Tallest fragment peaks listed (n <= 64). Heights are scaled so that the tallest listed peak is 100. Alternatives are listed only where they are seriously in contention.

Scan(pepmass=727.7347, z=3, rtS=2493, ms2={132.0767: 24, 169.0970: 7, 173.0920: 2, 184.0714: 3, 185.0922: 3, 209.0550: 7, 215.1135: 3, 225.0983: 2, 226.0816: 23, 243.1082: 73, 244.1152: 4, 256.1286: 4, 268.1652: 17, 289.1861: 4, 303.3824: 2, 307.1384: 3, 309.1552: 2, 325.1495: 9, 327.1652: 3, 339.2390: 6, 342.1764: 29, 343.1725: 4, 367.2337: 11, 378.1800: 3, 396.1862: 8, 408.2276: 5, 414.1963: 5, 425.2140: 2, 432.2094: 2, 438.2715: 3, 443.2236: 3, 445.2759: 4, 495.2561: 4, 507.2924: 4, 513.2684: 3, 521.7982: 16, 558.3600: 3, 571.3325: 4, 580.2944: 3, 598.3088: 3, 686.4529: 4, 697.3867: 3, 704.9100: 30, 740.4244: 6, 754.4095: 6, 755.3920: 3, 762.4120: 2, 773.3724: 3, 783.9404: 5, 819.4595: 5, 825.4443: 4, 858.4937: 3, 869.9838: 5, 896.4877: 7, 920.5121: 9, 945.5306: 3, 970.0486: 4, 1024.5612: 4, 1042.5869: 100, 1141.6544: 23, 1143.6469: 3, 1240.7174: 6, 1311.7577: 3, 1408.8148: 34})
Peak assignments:
mz,ion
289.1861,y3 +AAK
445.2759,y5 +GV
558.3600,y6 +I
686.4529,y7 +K
858.4937,y9 +GD
945.5306,y10 +S
1042.5869,y11 +P
521.7982,y11++
1141.6544,y12 +V
571.3325,y12++
1240.7174,y13 +V
1311.7577,y14 +A
1408.8148,y15 +P
704.9100,y15++
740.4244,y16++ +A
783.9404,y17++ +S
819.4595,y18++ +A
869.9838,y19++ +T
920.5121,y20++ +T
970.0486,y21++ +V
243.1082,b2 +NQ
342.1764,b3 +V
443.2236,b4 +T
773.3724,b8
1024.5612,y11-H2O
225.0983,b2-H2O
226.0816,b2-NH3
325.1495,b3-NH3
425.2140,b4-H2O
215.1135,a2
169.0970,int(AP)
173.0920,int(TA)
185.0922,int(PS)
256.1286,int(SAP)
268.1652,int(PAV)
327.1652,int(ASAP)
367.2337,int(PAVV)
Likeliest peptide: NQVTTASAPAVVPSGDKIGVAAK - 99%
Modified residues: none | Mass error: +1.0 ppm | Observed mass: 2180.182 Da | Residues whose order the peaks leave open: N1-Q2, G15-D16, G19-V20, A21-K23

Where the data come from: Enzyme used for proteolysis: trypsin. Fragmented using HCD.